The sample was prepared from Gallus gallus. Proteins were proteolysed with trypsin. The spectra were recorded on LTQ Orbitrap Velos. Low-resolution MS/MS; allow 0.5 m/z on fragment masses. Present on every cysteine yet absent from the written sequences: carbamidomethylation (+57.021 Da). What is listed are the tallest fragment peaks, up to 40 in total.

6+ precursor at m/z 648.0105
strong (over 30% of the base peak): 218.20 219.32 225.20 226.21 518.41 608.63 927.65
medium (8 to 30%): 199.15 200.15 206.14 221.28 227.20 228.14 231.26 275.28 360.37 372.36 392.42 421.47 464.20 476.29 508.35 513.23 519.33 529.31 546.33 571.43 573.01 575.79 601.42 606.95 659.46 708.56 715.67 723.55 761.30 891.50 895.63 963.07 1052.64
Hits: no reliable match
Neutral mass: 3882.019 Da